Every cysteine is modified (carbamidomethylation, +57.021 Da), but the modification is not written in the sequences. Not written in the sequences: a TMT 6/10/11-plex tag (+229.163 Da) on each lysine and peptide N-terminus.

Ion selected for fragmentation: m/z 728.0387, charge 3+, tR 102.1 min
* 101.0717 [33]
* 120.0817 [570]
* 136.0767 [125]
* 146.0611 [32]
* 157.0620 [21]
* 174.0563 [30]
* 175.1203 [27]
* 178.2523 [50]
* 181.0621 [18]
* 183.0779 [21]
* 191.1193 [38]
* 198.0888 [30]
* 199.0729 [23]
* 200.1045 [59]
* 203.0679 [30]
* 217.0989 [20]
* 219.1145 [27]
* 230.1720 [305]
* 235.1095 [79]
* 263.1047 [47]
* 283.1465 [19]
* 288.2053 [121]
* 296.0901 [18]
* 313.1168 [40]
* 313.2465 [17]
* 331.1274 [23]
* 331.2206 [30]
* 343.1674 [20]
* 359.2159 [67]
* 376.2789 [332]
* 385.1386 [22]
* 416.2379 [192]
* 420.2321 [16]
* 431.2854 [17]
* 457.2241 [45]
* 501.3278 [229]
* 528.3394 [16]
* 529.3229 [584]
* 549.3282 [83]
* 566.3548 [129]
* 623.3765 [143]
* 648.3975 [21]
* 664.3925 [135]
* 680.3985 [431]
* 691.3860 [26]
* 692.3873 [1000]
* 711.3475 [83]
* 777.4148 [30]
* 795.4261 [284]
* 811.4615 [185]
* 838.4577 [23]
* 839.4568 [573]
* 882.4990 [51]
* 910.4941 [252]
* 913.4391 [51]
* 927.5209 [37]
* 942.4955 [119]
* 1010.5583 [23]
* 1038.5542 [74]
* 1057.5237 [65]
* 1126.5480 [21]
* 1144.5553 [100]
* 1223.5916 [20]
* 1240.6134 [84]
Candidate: EGIYFAQSDFDGGW(+3.99)K
Certainty: 0.90
Mods: oxidation to kynurenine on W14
Chemical formula: C95[13C]8H146N20[15N]2O30
Error: +7.3 ppm
Matched intensity: 89%
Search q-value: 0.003
Source protein: Major membrane immunogen, membrane-anchored lipoprotein (Dhaf_1503, B8FP30)
Taxon: Desulfitobacterium hafniense
Precursor neutral mass: 2181.094 Da
Residues the ladder does not order: none
Ion assignments: 376.2789 y1 | 566.3548 y2 | 623.3765 y3 | 680.3985 y4 | 795.4261 y5 | 942.4955 y6 | 1057.5237 y7 | 1144.5553 y8 | 359.2159 b1 | 416.2379 b2 | 529.3229 b3 | 692.3873 b4 | 839.4568 b5 | 910.4941 b6 | 1038.5542 b7 | 1240.6134 b9 | 549.3282 y2-17 | 777.4148 y5-18 | 1126.5480 y8-18 | 1223.5916 b9-17 | 331.2206 a1 | 501.3278 a3 | 664.3925 a4 | 811.4615 a5 | 882.4990 a6 | 1010.5583 a7 | 191.1193 internal FA-28 | 200.1045 internal AQ | 203.0679 internal SD | 219.1145 internal FA | 235.1095 internal DF-28 | 263.1047 internal DF | 313.1168 internal QSD-18 | 331.1274 internal QSD | 101.0717 imm(Q) | 120.0817 imm(F) | 136.0767 imm(Y) | 230.1720 intact tag

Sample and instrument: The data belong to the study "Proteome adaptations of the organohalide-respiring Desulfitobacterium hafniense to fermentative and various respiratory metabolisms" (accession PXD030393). The sample was taken from Desulfitobacterium hafniense DCB-2. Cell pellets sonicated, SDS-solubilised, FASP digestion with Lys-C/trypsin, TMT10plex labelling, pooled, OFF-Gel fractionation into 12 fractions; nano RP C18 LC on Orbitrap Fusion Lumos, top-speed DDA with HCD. Recorded for this sample: strain: DCB-2; material: cells; extract: OFF-Gel peptide fraction; fraction: 01. The digest was prepared with trypsin. How were the spectra acquired? On Orbitrap Fusion Lumos, using HCD.